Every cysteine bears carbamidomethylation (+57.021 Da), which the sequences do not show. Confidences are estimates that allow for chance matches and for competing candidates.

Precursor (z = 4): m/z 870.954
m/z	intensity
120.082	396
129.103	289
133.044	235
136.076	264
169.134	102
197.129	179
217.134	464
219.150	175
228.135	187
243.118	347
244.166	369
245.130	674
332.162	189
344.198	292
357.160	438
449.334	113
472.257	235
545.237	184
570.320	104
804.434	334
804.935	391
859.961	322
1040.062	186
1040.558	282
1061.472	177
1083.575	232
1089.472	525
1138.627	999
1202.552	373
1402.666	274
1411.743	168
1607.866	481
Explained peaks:
y2: 244.17
y11: 1138.63
y13: 1411.74
y15: 1607.87
y15++: 804.43
y19++: 1040.06
y20++: 1083.58
b10: 1089.47
b10++: 545.24
b11: 1202.55
b13: 1402.67
y1-H2O: 129.10
a10: 1061.47
int PV-CO: 169.13
int PV: 197.13
int PF-CO: 217.13
int VQ: 228.14
int PF: 245.13
int SPF: 332.16
int PFV: 344.20
int PVC: 357.16
int PFVQ: 472.26
F immonium: 120.08
C(cam) immonium: 133.04
y15++ iso1: 804.94
y19++ iso1: 1040.56
Best hit: LEERADGSCALLSPFVQPVCLPSSAVRPAEPK
Reliability: probable
Modifications: only the fixed ones | Molecular formula: C151H246N42O48S2 | Calculated mass: 3479.7541 Da | Share of listed intensity explained: 87% | Order not fixed by the main ion series: L1-A10, P14-Q17, P18-V19, C20-L21, P22-E30, P31-K32

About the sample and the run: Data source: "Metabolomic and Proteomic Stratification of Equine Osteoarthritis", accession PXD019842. organism=Equus caballus. Recorded for this sample: material: synovial fluid; extract: ProteoMiner depleted. The digesting enzyme was trypsin. Source instrument: Q Exactive.